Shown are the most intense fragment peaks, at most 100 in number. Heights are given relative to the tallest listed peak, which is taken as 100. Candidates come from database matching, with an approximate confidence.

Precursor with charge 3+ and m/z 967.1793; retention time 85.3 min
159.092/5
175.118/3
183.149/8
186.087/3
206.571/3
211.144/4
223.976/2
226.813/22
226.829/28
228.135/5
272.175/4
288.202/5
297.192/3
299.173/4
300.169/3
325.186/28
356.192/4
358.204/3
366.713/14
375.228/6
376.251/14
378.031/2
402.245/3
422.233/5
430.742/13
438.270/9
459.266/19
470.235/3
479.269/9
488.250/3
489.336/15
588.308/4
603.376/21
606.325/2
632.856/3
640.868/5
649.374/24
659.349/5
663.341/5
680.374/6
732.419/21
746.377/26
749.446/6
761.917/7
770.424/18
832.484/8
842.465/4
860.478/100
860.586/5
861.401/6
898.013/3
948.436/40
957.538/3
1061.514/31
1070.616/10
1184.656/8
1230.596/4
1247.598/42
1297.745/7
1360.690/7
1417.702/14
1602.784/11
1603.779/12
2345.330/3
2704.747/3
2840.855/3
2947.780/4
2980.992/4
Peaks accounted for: 860.48 [b(5)]; 1247.60 [y(11)]; 948.44 [y(9)]; 1061.51 [y(10)]; 325.19 [internal-PLN]; 746.38 [y(7)]; 603.38 [b(3)]; 732.42 [b(4)]; 459.27 [y(4)]; 489.34 [b(2)]; 1417.70 [y(13)]; 376.25 [b(1)]; 1603.78 [y(15)+i]; 1602.78 [y(15)]; 1070.62 [b(7)]; 438.27 [internal-PLNL]; 1184.66 [b(8)]; 832.48 [a(5)]; 183.15 [internal-PL-28]; 1360.69 [y(12)]; 1297.75 [b(9)]; 861.40 [y(8)]; 659.35 [y(6)]; 159.09 [W immonium]; 288.20 [y(2)]; 228.14 [internal-IN]; 299.17 [internal-LGQ]; 211.14 [internal-PL]; 842.47 [b(5)-18]; 356.19 [internal-LGQG]; 588.31 [y(5)]; 272.18 [internal-IW-28]; 957.54 [b(6)]; 175.12 [y(1)]; 186.09 [internal-GQ]; 402.25 [y(3)]; 300.17 [internal-IW]
Top candidate: [TMTpro]-AINEQPLNLGQGIWLSDSAEGNLR
Estimated probability: 0.99
Not ruled out: none found
Modifications: a TMTpro tag on the N-terminus
Share of listed intensity explained: 70%
Bond coverage: 22 of 23
Stretches of unproven order: G10-Q11

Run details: Proteolysis was carried out with trypsin. Analysis was carried out on Orbitrap Fusion Lumos.